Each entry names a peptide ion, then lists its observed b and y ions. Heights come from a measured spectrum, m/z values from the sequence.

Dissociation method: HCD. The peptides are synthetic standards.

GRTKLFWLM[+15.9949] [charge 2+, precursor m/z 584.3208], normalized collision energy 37
[
x 166.053 height 100 ion y(1)
x 214.130 height 9 ion b(2)
x 278.682 height 2 ion b(5)++
x 279.137 height 62 ion y(2)
x 315.178 height 6 ion b(3)
x 352.216 height 6 ion b(6)++
x 443.272 height 19 ion b(4)
x 445.256 height 21 ion b(7)++
x 465.217 height 5 ion y(3)
x 501.798 height 26 ion b(8)++
x 556.357 height 37 ion b(5)
x 612.285 height 1 ion y(4)
x 703.425 height 52 ion b(6)
x 889.504 height 42 ion b(7)
x 1002.588 height 14 ion b(8)
]

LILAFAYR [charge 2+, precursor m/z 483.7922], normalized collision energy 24
[
x 175.119 height 2 ion y(1)
x 227.175 height 40 ion b(2)
x 278.648 height 1 ion y(4)++
x 314.166 height 1 ion y(5)++
x 338.182 height 1 ion y(2)
x 340.259 height 8 ion b(3)
x 370.708 height 4 ion y(6)++
x 409.219 height 6 ion y(3)
x 411.297 height 2 ion b(4)
x 427.250 height 1 ion y(7)++
x 556.288 height 23 ion y(4)
x 558.365 height 1 ion b(5)
x 627.325 height 34 ion y(5)
x 629.402 height 1 ion b(6)
x 740.409 height 100 ion y(6)
x 853.493 height 5 ion y(7)
]

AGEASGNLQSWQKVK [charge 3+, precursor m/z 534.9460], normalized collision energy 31
[
x 129.066 height 31 ion b(2)
x 147.113 height 24 ion y(1)
x 246.181 height 7 ion y(2)
x 258.108 height 26 ion b(3)
x 329.146 height 5 ion b(4)
x 374.276 height 8 ion y(3)
x 452.256 height 2 ion y(7)++
x 502.335 height 7 ion y(4)
x 508.798 height 7 ion y(8)++
x 565.819 height 12 ion y(9)++
x 594.330 height 29 ion y(10)++
x 637.846 height 72 ion y(11)++
x 673.365 height 100 ion y(12)++
x 688.414 height 7 ion y(5)
x 737.886 height 25 ion y(13)++
x 766.397 height 50 ion y(14)++
x 775.446 height 21 ion y(6)
x 903.505 height 14 ion y(7)
]

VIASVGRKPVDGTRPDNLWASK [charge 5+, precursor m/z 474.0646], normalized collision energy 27
[
x 147.113 height 13 ion y(1)
x 213.160 height 24 ion b(2)
x 234.145 height 14 ion y(2)
x 284.197 height 1 ion b(3)
x 305.182 height 9 ion y(3)
x 465.738 height 2 ion y(8)++
x 491.261 height 9 ion y(4)
x 519.267 height 12 ion y(14)+++
x 550.309 height 2 ion b(16)+++
x 588.323 height 7 ion b(17)+++
x 594.312 height 2 ion y(10)++
x 622.823 height 25 ion y(11)++
x 626.018 height 3 ion b(18)+++
x 633.006 height 34 ion y(17)+++
x 666.029 height 38 ion y(18)+++
x 680.336 height 19 ion y(12)++
x 695.040 height 100 ion y(19)+++
x 718.719 height 58 ion y(20)+++
x 729.870 height 4 ion y(13)++
x 778.397 height 4 ion y(14)++
x 881.982 height 3 ion b(17)++
x 930.468 height 1 ion y(8)
]

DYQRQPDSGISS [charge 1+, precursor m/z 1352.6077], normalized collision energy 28
[
x 407.156 height 3 ion b(3)
x 563.257 height 18 ion b(4)
x 662.299 height 18 ion y(7)
x 691.316 height 15 ion b(5)
x 788.369 height 7 ion b(6)
x 903.396 height 100 ion b(7)
x 1237.581 height 73 ion y(11)
x 1247.565 height 6 ion b(11)
]

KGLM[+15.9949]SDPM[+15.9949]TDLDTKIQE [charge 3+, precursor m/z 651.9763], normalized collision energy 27
[
x 148.060 height 50 ion y(1)
x 276.119 height 14 ion y(2)
x 373.181 height 27 ion b(7)++
x 423.732 height 4 ion y(7)++
x 446.243 height 6 ion b(4)
x 446.699 height 21 ion b(8)++
x 497.223 height 9 ion b(9)++
x 517.298 height 7 ion y(4)
x 554.736 height 13 ion b(10)++
x 618.346 height 22 ion y(5)
x 648.302 height 100 ion b(6)
x 653.813 height 25 ion y(11)++
x 719.315 height 5 ion b(13)++
x 733.373 height 50 ion y(6)
x 745.355 height 16 ion b(7)
x 839.905 height 17 ion b(15)++
x 846.457 height 28 ion y(7)
x 892.390 height 17 ion b(8)
x 903.934 height 14 ion b(16)++
x 961.484 height 17 ion y(8)
x 1062.531 height 12 ion y(9)
x 1108.465 height 17 ion b(10)
]

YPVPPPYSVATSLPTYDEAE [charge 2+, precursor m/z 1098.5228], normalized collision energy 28
[
x 148.060 height 7 ion y(1)
x 219.098 height 11 ion y(2)
x 261.123 height 9 ion b(2)
x 348.140 height 3 ion y(3)
x 360.192 height 8 ion b(3)
x 457.245 height 2 ion b(4)
x 463.167 height 6 ion y(4)
x 554.297 height 2 ion b(5)
x 626.230 height 6 ion y(5)
x 814.413 height 7 ion b(7)
x 824.331 height 100 ion y(7)
x 901.445 height 6 ion b(8)
x 937.415 height 19 ion y(8)
x 1000.514 height 16 ion b(9)
x 1024.447 height 4 ion y(9)
x 1071.551 height 13 ion b(10)
x 1172.599 height 12 ion b(11)
x 1196.532 height 2 ion y(11)
x 1259.631 height 18 ion b(12)
x 1372.715 height 84 ion b(13)
x 1570.815 height 5 ion b(15)
x 1733.879 height 3 ion b(16)
x 1836.854 height 3 ion y(17)
]